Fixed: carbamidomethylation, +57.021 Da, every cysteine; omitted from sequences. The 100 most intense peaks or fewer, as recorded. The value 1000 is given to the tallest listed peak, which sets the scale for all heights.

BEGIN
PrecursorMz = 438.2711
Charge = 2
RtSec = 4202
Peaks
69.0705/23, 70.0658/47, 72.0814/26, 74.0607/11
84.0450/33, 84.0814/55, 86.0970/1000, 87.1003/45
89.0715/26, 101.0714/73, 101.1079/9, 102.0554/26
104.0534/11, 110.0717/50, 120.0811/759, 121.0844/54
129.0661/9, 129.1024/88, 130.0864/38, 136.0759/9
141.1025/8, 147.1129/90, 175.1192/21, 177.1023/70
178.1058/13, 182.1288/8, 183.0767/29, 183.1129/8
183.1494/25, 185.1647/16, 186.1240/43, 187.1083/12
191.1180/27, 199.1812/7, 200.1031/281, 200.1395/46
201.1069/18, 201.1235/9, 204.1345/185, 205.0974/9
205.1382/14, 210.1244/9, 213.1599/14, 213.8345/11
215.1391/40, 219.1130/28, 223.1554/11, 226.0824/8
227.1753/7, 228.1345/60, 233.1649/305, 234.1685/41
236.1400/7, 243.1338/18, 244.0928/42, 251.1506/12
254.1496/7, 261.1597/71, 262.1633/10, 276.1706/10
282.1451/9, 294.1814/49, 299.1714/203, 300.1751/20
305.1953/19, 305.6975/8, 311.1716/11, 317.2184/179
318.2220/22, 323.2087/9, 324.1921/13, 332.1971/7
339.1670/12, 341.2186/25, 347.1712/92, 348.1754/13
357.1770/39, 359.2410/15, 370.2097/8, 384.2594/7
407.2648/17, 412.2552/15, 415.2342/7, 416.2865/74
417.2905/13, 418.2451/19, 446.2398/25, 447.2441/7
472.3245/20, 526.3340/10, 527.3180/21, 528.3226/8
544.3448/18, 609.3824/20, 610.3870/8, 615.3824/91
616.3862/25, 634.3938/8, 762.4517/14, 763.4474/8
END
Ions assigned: 147.1129 = y1 | 204.1345 = y2 | 317.2184 = y3 | 416.2865 = y4 | 544.3448 = y5 | 615.3824 = y6 | 762.4517 = y7 | 261.1597 = b2 | 332.1971 = b3 | 129.1024 = y1-H2O | 130.0864 = y1-NH3 | 186.1240 = y2-H2O | 187.1083 = y2-NH3 | 527.3180 = y5-NH3 | 233.1649 = a2 | 185.1647 = int(VL-CO) | 191.1180 = int(FA-CO) | 200.1031 = int(AQ) | 200.1395 = int(QV-CO) | 213.1599 = int(VL) | 219.1130 = int(FA) | 228.1345 = int(QV) | 299.1714 = int(AQV) | 341.2186 = int(QVL) | 347.1712 = int(FAQ) | 412.2552 = int(AQVL) | 446.2398 = int(FAQV) | 72.0814 = immonium V | 84.0450 = immonium Q-NH3 | 84.0814 = immonium K-NH3 | 86.0970 = immonium L/I | 101.0714 = immonium Q | 101.1079 = immonium K | 120.0811 = immonium F | 87.1003 = immonium L/I isotope | 121.0844 = immonium F isotope | 201.1069 = int(AQ) isotope | 205.1382 = y2 isotope | 234.1685 = a2 isotope | 262.1633 = b2 isotope | 300.1751 = int(AQV) isotope | 318.2220 = y3 isotope | 348.1754 = int(FAQ) isotope | 417.2905 = y4 isotope | 447.2441 = int(FAQV) isotope | 528.3226 = y5-NH3 isotope | 616.3862 = y6 isotope
Best match: LFAQVLGK (0.99)
Explained intensity: 82% | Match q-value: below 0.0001 | Precursor neutral mass: 874.528 Da

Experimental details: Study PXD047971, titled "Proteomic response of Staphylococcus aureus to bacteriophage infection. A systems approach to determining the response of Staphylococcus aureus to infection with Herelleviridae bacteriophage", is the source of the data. The sample was taken from Staphylococcus aureus. Cells were lysed with lysostaphin and deoxycholate, reduced with TCEP, alkylated with chloroacetamide, precipitated with chloroform-methanol, digested with trypsin and desalted on C18. Analysis was by nanoLC reversed-phase C18 on a Q Exactive HF-X with nano-ESI. Recorded for this sample: strain: SA191REV (sequence type 239); material: cells; medium: LB. Digestion enzyme: trypsin.